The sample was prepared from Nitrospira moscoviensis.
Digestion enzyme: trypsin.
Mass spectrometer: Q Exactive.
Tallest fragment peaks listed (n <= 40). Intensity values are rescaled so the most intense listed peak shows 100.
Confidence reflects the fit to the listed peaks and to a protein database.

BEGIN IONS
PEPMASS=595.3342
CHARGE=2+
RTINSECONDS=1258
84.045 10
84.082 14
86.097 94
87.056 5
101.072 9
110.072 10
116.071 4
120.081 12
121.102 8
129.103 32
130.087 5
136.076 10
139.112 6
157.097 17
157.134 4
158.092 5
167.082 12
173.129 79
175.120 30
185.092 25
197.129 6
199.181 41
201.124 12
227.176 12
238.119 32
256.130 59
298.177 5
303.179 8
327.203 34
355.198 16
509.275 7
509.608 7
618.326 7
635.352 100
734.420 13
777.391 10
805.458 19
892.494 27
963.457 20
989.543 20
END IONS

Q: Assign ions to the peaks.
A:
* 175.120 = y1 +R
* 635.352 = y5
* 734.420 = y6 +V
* 805.458 = y7 +A
* 892.494 = y8 +S
* 989.543 = y9 +P
* 201.124 = b2 +SL
* 298.177 = b3 +P
* 158.092 = y1-NH3
* 618.326 = y5-NH3
* 173.129 = a2
* 157.097 = internal-PS-CO
* 167.082 = internal-PS-H2O
* 185.092 = internal-PS
* 197.129 = internal-VP
* 238.119 = internal-PSA-H2O
* 256.130 = internal-PSA
* 355.198 = internal-PSAV
* 86.097 = immonium L/I
* 136.076 = immonium Y

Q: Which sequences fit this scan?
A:
1) SLPSAVPVTYR - 0.99

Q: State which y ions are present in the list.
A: y1, y5, y6, y7, y8 and y9.